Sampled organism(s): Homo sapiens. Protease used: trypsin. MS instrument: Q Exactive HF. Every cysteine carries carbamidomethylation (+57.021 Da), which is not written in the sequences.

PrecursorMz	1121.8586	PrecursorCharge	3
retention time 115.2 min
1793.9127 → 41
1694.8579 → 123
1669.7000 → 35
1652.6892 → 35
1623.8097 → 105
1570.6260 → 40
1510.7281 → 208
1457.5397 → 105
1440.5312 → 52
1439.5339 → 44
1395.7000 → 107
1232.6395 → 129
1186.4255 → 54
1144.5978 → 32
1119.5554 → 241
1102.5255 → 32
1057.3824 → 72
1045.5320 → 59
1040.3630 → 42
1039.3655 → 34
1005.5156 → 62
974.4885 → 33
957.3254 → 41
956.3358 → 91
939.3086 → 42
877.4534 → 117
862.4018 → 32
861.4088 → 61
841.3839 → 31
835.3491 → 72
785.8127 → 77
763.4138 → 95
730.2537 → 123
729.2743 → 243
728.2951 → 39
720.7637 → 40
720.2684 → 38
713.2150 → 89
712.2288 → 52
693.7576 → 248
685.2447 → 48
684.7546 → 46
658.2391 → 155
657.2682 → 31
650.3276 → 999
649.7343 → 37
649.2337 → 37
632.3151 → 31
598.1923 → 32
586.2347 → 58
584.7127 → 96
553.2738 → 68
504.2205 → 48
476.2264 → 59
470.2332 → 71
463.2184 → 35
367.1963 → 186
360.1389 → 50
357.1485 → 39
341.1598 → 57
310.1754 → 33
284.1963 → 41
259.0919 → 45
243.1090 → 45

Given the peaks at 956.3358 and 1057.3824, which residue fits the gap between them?
The gap is 101.0466, which matches threonine (T), residue mass 101.0477.

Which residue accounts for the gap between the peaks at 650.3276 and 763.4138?
The interval measures 113.0862 and matches leucine or isoleucine (L/I), residue mass 113.0841.

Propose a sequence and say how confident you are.
QPNCDDPETEEAALVAIDYINQNLPWGYK
Assignment confidence: 99%

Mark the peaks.
650.33 (y5); 1119.56 (y9); 1510.73 (y12); 367.20 (y3); 1232.64 (y10); 1694.86 (y14); 877.45 (y7); 1395.70 (y11); 1457.54 (b13); 1623.81 (y13); 763.41 (y6); 956.34 (b8); 713.22 (b6-NH3); 1057.38 (b9); 470.23 (INQN internal); 553.27 (y4); 1005.52 (y8); 586.23 (PETEE internal); 341.16 (PWG internal); 1186.43 (b10); 1440.53 (b13-NH3); 712.23 (b6-H2O); 360.14 (ETE internal); 504.22 (PWGY internal); 243.11 (NQ internal); 259.09 (EE internal); 1439.53 (b13-H2O); 939.31 (b8-NH3); 1040.36 (b9-NH3); 1793.91 (y15); 284.20 (ALV internal); 1570.63 (b14); 357.15 (NQN internal); 1669.70 (b15); 463.22 (AIDY internal); 1039.37 (b9-H2O); 310.18 (y2); 1102.53 (y9-NH3); 598.19 (b5-NH3); 657.27 (PETEEA internal)

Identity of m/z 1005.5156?
Ion y8 is the peak at m/z 1005.5156: the last 8 residues (QNLPWGYK), charge 1+.

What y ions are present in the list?
y2, y3, y4, y5, y6, y7, y8, y9, y10, y11, y12, y13, y14 and y15.